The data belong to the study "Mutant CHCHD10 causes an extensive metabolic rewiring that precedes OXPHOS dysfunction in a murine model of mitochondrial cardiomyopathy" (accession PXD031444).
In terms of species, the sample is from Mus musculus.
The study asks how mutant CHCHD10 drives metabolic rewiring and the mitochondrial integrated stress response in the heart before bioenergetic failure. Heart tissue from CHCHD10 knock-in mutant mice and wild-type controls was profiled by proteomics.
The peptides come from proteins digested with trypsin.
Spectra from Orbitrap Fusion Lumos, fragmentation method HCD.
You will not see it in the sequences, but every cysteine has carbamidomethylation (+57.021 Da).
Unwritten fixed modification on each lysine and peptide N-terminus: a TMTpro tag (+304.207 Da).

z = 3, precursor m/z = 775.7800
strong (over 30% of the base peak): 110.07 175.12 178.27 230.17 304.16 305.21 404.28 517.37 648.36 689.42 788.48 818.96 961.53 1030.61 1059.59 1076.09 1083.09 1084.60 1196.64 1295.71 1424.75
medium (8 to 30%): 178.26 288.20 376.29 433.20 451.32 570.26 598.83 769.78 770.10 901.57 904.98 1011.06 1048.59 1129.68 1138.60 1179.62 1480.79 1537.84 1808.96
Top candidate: VLGDVIEVHGKHEER
Certainty: high, 99%
Modified residues: only the fixed ones | Calculated monoisotopic mass: 2324.3098 Da | Precursor mass error: +3.6 ppm | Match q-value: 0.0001 | Species: Mus musculus | Residues whose order the peaks leave open: G3-D4, G10-K11
Assigned peaks: {"imm H": 110.07, "y1": 175.12, "y2": 304.16, "intact tag": 305.21, "a1": 376.29, "b1": 404.28, "y3": 433.20, "b2": 517.37, "y4": 570.26, "y7(2+)": 598.83, "y8(2+)": 648.36, "b4": 689.42, "parent-H2O(3+)": 769.78, "parent-NH3(3+)": 770.10, "b5": 788.48, "y11(2+)": 818.96, "b6": 901.57, "y13(2+)": 904.98, "y14(2+)": 961.53, "b7": 1030.61, "y6": 1059.59, "b8": 1129.68, "y7-NH3": 1179.62, "y7": 1196.64, "y8": 1295.71, "y9": 1424.75, "y10": 1537.84, "y13": 1808.96}